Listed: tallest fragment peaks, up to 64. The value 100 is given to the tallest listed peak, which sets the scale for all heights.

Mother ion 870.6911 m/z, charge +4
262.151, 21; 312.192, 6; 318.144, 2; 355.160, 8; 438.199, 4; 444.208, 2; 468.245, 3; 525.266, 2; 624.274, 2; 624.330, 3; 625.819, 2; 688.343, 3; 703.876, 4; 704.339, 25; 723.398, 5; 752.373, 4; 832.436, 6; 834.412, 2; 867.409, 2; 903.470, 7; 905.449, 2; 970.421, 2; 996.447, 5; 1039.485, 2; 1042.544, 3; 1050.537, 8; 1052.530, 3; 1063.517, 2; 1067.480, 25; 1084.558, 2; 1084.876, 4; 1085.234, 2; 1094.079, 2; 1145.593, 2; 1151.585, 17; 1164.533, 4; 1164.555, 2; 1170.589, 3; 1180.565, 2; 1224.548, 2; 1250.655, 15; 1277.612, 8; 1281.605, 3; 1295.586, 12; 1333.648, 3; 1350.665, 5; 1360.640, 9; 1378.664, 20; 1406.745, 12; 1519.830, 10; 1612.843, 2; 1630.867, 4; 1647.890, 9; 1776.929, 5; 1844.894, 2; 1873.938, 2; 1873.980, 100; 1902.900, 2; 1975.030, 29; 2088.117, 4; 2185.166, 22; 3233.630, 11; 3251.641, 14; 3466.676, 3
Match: DLPPNEWKDEAPLTPEQLGVVTFAKPVMDSR
How sure: firm, 99%
Precursor mass error: -2.6 ppm
Bonds covered: 17 of 30
Protein match: Uncharacterized protein (SMACR_12071, A0A8S8ZY69)
Residues: 460-490
Protein's organism: Sordaria macrospora
Ion assignments:
262.151, 21 (y2+); 312.192, 6 (int. PLT); 318.144, 2 (unknown); 355.160, 8 (int. PEQ); 438.199, 4 (int. PPNE); 444.208, 2 (int. KDEA); 468.245, 3 (int. PEQL); 525.266, 2 (int. PEQLG); 624.274, 2 (int. PPNEW); 624.330, 3 (int. PEQLGV); 625.819, 2 (unknown); 688.343, 3 (unknown); 703.876, 4 (y13++); 704.339, 25 (y6+); 723.398, 5 (unknown); 752.373, 4 (int. PPNEWK); 832.436, 6 (y7+); 834.412, 2 (unknown); 867.409, 2 (unknown); 903.470, 7 (y8+); 905.449, 2 (unknown); 970.421, 2 (unknown); 996.447, 5 (unknown); 1039.485, 2 (unknown); 1042.544, 3 (unknown); 1050.537, 8 (y9+); 1052.530, 3 (unknown); 1063.517, 2 (unknown); 1067.480, 25 (unknown); 1084.558, 2 (y29+++); 1084.876, 4 (unknown); 1085.234, 2 (unknown); 1094.079, 2 (unknown); 1145.593, 2 (unknown); 1151.585, 17 (y10+); 1164.533, 4 (unknown); 1164.555, 2 (unknown); 1170.589, 3 (unknown); 1180.565, 2 (unknown); 1224.548, 2 (b10+); 1250.655, 15 (y11+); 1277.612, 8 (unknown); 1281.605, 3 (unknown); 1295.586, 12 (b11+); 1333.648, 3 (unknown); 1350.665, 5 (unknown); 1360.640, 9 (unknown); 1378.664, 20 (unknown); 1406.745, 12 (y13+); 1519.830, 10 (y14+); 1612.843, 2 (unknown); 1630.867, 4 (y15-NH3+); 1647.890, 9 (y15+); 1776.929, 5 (y16+); 1844.894, 2 (unknown); 1873.938, 2 (unknown); 1873.980, 100 (y17+); 1902.900, 2 (unknown); 1975.030, 29 (y18+); 2088.117, 4 (y19+); 2185.166, 22 (y20+); 3233.630, 11 (y29-H2O+); 3251.641, 14 (y29+); 3466.676, 3 (unknown)

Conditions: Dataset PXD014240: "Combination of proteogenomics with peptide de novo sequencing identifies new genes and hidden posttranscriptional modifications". The analysed material came from Sordaria macrospora. For digestion, trypsin was used.